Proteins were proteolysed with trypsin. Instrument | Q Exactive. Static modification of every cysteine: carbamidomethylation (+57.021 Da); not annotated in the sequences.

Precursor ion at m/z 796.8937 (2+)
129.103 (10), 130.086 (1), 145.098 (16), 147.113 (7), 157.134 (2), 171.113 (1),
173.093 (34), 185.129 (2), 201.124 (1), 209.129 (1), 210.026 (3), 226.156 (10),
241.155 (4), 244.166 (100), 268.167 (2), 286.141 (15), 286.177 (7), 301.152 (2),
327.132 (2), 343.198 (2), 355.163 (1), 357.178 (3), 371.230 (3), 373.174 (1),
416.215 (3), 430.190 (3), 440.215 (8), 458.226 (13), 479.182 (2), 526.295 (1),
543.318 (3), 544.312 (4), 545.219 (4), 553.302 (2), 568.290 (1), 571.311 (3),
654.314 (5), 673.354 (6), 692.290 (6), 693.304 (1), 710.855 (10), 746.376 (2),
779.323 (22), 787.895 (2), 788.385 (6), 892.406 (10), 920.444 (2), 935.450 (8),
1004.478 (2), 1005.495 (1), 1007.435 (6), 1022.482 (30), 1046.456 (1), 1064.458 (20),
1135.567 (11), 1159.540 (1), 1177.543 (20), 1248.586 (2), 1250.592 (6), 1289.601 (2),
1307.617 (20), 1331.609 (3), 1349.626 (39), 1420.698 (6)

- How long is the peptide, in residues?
  Number of residues: 15.

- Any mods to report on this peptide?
  Nope.

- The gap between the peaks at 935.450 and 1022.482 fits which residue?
  The separation is 87.032, consistent with serine (S) at residue mass 87.032.

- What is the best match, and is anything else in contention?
  TALGDISFDEKGDPK (very strong, 99%)

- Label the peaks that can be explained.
    129.10 y1-H2O
  130.09 y1-NH3
  145.10 a2
  147.11 y1
  157.13 int AL-CO
  171.11 int LG
  173.09 b2
  185.13 int AL
  201.12 int IS
  226.16 y2-H2O
  244.17 y2
  268.17 b3-H2O
  286.14 int LGD
  286.18 b3
  301.15 int KGD
  343.20 b4
  355.16 int DEK-H2O
  357.18 int ALGD
  373.17 int DEK
  416.22 y4
  440.22 b5-H2O
  458.23 b5
  479.18 int SFDE
  543.32 a6
  544.31 y5
  553.30 b6-H2O
  568.29 y10++
  571.31 b6
  654.31 y12++
  673.35 y6
  710.86 y13++
  746.38 y14++
  787.90 parent-H2O++
  788.39 y7
  920.44 b9
  935.45 y8
  1004.48 y9-H2O
  1022.48 y9
  1135.57 y10
  1250.59 y11
  1289.60 y12-H2O
  1307.62 y12
  1331.61 b13-H2O
  1349.63 b13
  1420.70 y13

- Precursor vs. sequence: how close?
  Against the calculated m/z of 796.8938, the error is -0.1 ppm.

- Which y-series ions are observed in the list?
  y1, y2, y4, y5, y6, y7, y8, y9, y10, y11, y12, y13 and y14.

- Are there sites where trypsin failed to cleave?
  1 left uncut: after K11.

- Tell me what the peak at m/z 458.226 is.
  The peak at m/z 458.226 belongs to b5, i.e. the first 5 residues (TALGD), charge 1+.